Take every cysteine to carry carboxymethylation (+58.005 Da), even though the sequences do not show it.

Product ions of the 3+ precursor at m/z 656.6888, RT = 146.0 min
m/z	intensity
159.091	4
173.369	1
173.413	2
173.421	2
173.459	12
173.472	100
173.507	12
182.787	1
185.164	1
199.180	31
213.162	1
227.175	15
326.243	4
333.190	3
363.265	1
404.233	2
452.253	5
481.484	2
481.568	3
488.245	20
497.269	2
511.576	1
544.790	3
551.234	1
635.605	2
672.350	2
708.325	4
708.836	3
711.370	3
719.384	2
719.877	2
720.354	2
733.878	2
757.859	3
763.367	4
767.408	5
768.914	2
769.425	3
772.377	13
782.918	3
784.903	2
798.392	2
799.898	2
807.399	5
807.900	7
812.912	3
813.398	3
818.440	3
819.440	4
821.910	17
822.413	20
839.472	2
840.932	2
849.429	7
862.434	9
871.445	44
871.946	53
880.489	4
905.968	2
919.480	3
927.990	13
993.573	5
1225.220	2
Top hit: LLVVSNPVDILTYVAWK with a calcium ion in place of two protons (+37.947 Da) (unlocalised)
Probability: 0.90
Fragment annotation:
imm W	159.091
a2	199.180
b2	227.175
b3	326.243
y2	333.190
y3	404.233
y12-NH3(2+)	720.354
y13-H2O(2+)	763.367
y6	767.408
y13(2+)	772.377
y14-H2O(2+)	812.912
y14-NH3(2+)	813.398
y14(2+)	821.910
y14(2+)+i	822.413
y15-H2O(2+)	862.434
y15(2+)	871.445
y15(2+)+i	871.946
y7	880.489
y16-NH3(2+)	919.480
y16(2+)	927.990
y8	993.573

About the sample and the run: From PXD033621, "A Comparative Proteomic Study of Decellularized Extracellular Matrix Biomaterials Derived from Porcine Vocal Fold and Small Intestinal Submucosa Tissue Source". Source organism: Sus scrofa. Sample conditions: material: vocal fold; treatment: native (not decellularized). The sample was digested using trypsin. Measurements were performed with Orbitrap Fusion as the instrument.